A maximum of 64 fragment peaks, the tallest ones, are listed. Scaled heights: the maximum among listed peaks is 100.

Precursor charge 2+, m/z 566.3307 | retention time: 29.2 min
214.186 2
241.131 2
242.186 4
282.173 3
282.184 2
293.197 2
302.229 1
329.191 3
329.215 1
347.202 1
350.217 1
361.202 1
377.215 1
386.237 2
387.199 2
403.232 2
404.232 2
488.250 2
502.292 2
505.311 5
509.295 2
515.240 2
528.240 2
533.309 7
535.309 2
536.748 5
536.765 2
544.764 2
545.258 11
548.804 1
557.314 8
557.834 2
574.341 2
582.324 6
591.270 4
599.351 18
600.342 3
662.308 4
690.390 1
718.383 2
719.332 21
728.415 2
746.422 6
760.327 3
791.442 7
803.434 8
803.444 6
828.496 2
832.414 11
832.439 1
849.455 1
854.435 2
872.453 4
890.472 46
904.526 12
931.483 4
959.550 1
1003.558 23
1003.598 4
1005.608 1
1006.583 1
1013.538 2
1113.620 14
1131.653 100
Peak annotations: 403.232 (y3); 502.292 (y4); 599.351 (y5); 746.422 (y6); 803.444 (y7); 890.472 (y8); 1003.558 (y9); 242.186 (b2); 329.215 (b3); 386.237 (b4); 533.309 (b5); 828.496 (b8); 582.324 (y5-NH3); 728.415 (y6-H2O); 872.453 (y8-H2O); 505.311 (a5); 557.314 (prec-H2O 2+); 1131.653 (prec)
Best hit: KISGFPVVER
Conf.: 0.99
Next best: none close
Modifications: none; Chemical formula: C52H86N14O14; Theoretical neutral mass: 1130.6448 Da; Matched intensity: 60%; Bonds covered: 8 of 9; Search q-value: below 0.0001; From protein: Inosine-5'-monophosphate dehydrogenase (guaB, A0A0H3C768); Position in protein: 115-124; Order taken from the database: E9-R10
Apparently also in the isolation window: ISVLGAEDATR, 2+, precursor 566.30. Ions: 347.202 (y3); 591.270 (y5); 662.308 (y6); 719.332 (y7); 832.414 (y8); 931.483 (y9)

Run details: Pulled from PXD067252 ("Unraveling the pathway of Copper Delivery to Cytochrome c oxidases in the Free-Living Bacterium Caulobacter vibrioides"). Derived from Caulobacter vibrioides NA1000. Conditions of this sample: strain: NA1000; material: whole cells. Proteins were subjected to digestion with trypsin. Measurements were performed with timsTOF Pro as the instrument.